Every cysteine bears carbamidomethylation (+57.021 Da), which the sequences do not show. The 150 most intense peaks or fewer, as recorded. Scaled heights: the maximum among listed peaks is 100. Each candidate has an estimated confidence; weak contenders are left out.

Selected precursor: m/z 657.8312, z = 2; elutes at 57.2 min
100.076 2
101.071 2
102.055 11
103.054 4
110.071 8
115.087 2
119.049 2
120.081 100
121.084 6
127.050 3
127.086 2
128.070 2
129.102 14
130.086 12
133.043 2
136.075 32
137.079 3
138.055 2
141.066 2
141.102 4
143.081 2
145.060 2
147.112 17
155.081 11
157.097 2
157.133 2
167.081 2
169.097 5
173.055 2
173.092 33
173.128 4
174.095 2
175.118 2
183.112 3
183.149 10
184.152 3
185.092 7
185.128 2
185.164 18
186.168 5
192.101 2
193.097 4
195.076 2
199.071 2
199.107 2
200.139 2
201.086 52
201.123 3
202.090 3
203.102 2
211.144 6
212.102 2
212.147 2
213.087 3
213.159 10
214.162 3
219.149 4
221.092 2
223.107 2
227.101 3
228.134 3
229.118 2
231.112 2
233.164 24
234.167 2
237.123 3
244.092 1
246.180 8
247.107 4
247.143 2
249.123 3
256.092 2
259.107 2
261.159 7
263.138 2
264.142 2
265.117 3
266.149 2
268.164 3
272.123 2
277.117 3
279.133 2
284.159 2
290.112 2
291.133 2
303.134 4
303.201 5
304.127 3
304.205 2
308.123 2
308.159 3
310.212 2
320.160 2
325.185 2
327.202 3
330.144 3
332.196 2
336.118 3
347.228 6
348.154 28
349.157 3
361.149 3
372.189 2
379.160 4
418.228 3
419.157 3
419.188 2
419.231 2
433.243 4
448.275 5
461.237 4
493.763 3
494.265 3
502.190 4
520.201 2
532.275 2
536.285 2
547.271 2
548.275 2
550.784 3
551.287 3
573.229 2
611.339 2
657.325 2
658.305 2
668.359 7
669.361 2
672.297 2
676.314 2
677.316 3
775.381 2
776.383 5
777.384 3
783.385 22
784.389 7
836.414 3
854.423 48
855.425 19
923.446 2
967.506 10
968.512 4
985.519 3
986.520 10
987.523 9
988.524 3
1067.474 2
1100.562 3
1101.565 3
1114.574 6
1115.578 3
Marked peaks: 120.08 (imm F), 201.09 (b2), 854.42 (y8), 173.09 (a2), 136.08 (imm Y), 348.15 (b3), 233.16 (int. FI-CO), 783.39 (y7), 855.43 (y8 13C), 147.11 (y1), 129.10 (y1-H2O), 130.09 (y1-NH3), 102.06 (imm E), 967.51 (y9), 246.18 (y2), 668.36 (y6), 261.16 (int. FI), 784.39 (y7 13C), 185.09 (int. TT-H2O), 121.08 (imm F 13C), 347.23 (y3), 1114.57 (y10), 448.28 (y4), 173.13 (int. TV-CO), 193.10 (int. GY-CO), 968.51 (y9 13C), 461.24 (b4), 433.24 (a4), 247.11 (int. YT-H2O), 249.12 (int. EF-CO), 201.12 (int. TV), 336.12 (int. DGY), 1115.58 (y10 13C), 265.12 (int. YT), 349.16 (b3 13C), 836.41 (y8-H2O), 277.12 (int. EF), 330.14 (b3-H2O), 137.08 (imm Y 13C), 237.12 (int. YT-CO), 183.11 (int. TV-H2O), 202.09 (b2 13C), 669.36 (y6 13C), 234.17 (int. FI-CO 13C), 185.13 (int. IA), 145.06 (int. DG-CO), 221.09 (int. GY), 611.34 (y5), 173.06 (int. DG), 203.10 (int. TT), 259.11 (int. EF-H2O), 532.28 (b5), 332.20 (int. FIA), 157.13 (int. IA-CO), 174.10 (a2 13C), 320.16 (a3), 244.09 (int. ADG)
Match: AEFIADGYTTVK, probability 0.99
PTMs: none; Molecular formula: C60H91N13O20; Calculated mass: 1313.6503 Da; Mass error: -1.9 ppm; Share of listed intensity explained: 66%; Cleavages seen: 10 of 11; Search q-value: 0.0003; From protein: Activin types I and II receptor domain-containing protein (Bm3016, A0A0J9YAZ0); Residues: 50-61; Taxon: Brugia malayi; Order not shown by the fragments: A1-E2
Likely also present: VLNPIVEEDGVK, 2+, precursor 656.36. Ions: 213.16 (b2), 303.20 (y3), 327.20 (b3), 418.23 (y4), 547.27 (y5), 676.31 (y6), 775.38 (y7), 985.52 (y9)

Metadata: Biological source: Brugia malayi. Conditions of this sample: material: microfilariae; time: microfilariae; treatment: PNGase F deglycosylation in 18O water; extract: total tryptic peptides (no enrichment). Digested with trypsin. Spectra were recorded on Q Exactive using HCD fragmentation.